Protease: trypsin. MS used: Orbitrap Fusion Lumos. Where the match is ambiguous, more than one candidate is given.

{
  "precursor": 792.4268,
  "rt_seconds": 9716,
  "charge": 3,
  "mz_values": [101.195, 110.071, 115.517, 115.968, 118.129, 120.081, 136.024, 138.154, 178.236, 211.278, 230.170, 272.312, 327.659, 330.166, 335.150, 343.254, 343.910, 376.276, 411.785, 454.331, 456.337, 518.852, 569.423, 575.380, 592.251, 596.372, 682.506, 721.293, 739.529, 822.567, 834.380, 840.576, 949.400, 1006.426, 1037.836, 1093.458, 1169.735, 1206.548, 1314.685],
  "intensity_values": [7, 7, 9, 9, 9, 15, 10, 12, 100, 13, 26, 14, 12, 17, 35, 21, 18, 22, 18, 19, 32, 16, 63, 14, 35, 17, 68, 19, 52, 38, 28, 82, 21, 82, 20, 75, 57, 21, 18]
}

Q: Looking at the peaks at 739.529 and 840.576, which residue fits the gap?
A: The gap equals 101.047 and corresponds to threonine (T), which has a residue mass of 101.048.

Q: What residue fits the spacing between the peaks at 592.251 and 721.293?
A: The gap comes to 129.042. The residue that fits is glutamate (E), residue mass 129.043.

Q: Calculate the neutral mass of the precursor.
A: Using (m/z − 1.00728) × 3, the mass is 2374.259 Da.

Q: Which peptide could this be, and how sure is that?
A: (+229.16)-LLLLGTLTDLSGDLEQEC(+57.02)R
Estimated confidence: very high

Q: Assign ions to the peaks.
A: intact tag 230.170, internal LTD 330.166, y(2)+ 335.150, b(1)+ 343.254, b(2)+ 456.337, b(3)+ 569.423, y(4)+ 592.251, b(4)+ 682.506, y(5)+ 721.293, b(5)+ 739.529, b(6)-H2O+ 822.567, y(6)+ 834.380, b(6)+ 840.576, y(7)+ 949.400, y(8)+ 1006.426, y(9)+ 1093.458, b(9)+ 1169.735, y(10)+ 1206.548

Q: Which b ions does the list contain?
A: b1, b2, b3, b4, b5, b6 and b9.

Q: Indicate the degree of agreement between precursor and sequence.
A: Theoretical m/z = 792.4278, thus error = -1.3 ppm.

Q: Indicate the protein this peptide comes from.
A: CST complex subunit CTC1 (CTC1, A0ABI8AJV6), residues 111 to 129.

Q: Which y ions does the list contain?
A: y2, y4, y5, y6, y7, y8, y9 and y10.